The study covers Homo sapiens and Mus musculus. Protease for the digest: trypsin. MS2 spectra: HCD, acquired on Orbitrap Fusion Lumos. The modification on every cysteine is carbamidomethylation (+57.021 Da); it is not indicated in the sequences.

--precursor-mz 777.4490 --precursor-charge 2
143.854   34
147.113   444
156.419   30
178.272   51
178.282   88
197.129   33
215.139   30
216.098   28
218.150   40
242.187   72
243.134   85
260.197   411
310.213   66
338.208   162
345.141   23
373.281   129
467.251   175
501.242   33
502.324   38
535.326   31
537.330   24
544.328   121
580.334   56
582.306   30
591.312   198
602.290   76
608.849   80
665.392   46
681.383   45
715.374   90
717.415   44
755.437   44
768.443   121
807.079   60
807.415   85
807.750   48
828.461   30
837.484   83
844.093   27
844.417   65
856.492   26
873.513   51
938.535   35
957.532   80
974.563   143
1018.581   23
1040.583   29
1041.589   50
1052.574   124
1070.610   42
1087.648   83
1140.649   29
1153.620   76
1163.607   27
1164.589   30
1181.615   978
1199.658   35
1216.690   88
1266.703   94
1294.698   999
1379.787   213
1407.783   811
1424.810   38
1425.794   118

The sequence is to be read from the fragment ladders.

A precursor at m/z 777.4490 with charge 2+ means a neutral mass of 1552.883 Da.

y series, C-terminal end first, starting from the mass of water plus a proton (19.018):
y1 147.113: +128.095 = K
y2 260.197: +113.084 = L/I
y3 373.281: +113.084 = L/I
y4 502.324: +129.043 = E
y6 717.415: +215.091 = a gap consistent with N + T, or Q + S
y7 873.513: +156.098 = R
y8 974.563: +101.050 = T
y9 1087.648: +113.085 = L/I
y10 1216.690: +129.042 = E
Step from the final y ion to the whole peptide (MH+): 337.20 = a gap, left open

b-ion series, N-terminus onward, starting at 1.007 (a proton):
b? 338.208: +337.201 = a gap, left open
b? 467.251: +129.043 = E
b? 580.334: +113.083 = L/I
b? 681.383: +101.049 = T
b? 837.484: +156.101 = R
b? 938.535: +101.051 = T
b? 1052.574: +114.039 = N
b? 1181.615: +129.041 = E
b? 1294.698: +113.083 = L/I
b? 1407.783: +113.085 = L/I
The last b ion falls 128.10 short of MH+ minus water, which corresponds to K

Sequence with mass gaps: [337.201]ELTRTNELLK. L stands for leucine or isoleucine, which have the same mass.

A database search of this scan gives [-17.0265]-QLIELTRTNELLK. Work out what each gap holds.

337.201 = [-17.0265]-QLI (calculated 337.200)
The peptide's calculated mass is 1552.882 Da.

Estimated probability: 99%
Annotation: 1294.70 -> b11 | 1181.62 -> b10 | 1407.78 -> b12 | 147.11 -> y1 | 260.20 -> y2 | 1379.79 -> a12 | 591.31 -> b10++ | 467.25 -> b4 | 338.21 -> b3 | 974.56 -> y8 | 373.28 -> y3 | 1052.57 -> b9 | 768.44 -> prec-H2O++ | 544.33 -> y9++ | 1266.70 -> a11 | 1216.69 -> y10 | 243.13 -> int(IE) | 837.48 -> b7 | 1087.65 -> y9 | 608.85 -> y10++ | 957.53 -> y8-NH3 | 1153.62 -> a10 | 242.19 -> y2-H2O | 310.21 -> a3 | 580.33 -> b5 | 873.51 -> y7 | 665.39 -> y11++ | 681.38 -> b6 | 717.42 -> y6 | 502.32 -> y4 | 1199.66 -> y10-NH3 | 938.54 -> b8 | 197.13 -> a2 | 501.24 -> int(RTNE) | 535.33 -> y9-H2O++ | 582.31 -> b10-H2O++ | 1164.59 -> b10-NH3 | 215.14 -> int(LT) | 216.10 -> int(TN) | 1163.61 -> b10-H2O | 856.49 -> y7-NH3 | 345.14 -> int(TNE)